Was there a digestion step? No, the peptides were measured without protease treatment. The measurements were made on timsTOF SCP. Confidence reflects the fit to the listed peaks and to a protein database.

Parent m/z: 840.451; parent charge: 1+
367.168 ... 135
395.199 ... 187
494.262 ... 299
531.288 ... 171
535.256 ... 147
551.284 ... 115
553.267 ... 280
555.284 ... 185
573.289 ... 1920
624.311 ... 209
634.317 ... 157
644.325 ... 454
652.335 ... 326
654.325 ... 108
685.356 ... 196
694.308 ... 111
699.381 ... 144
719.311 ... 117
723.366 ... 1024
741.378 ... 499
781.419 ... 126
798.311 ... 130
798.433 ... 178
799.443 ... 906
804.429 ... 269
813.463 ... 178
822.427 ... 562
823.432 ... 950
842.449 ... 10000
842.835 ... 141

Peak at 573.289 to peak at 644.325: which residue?
Peak-to-peak difference 71.036; matches alanine (A), residue mass 71.037.

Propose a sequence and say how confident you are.
VPAPEGTAV, 0.99

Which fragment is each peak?
m/z 395.199: internal-PAPE
m/z 494.262: b_5
m/z 551.284: b_6
m/z 553.267: internal-PAPEGT
m/z 555.284: y_6-18
m/z 573.289: y_6
m/z 634.317: b_7-18
m/z 644.325: y_7
m/z 652.335: b_7
m/z 723.366: b_8
m/z 741.378: y_8

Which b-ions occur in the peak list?
b5, b6, b7 and b8.

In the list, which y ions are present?
y6, y7 and y8.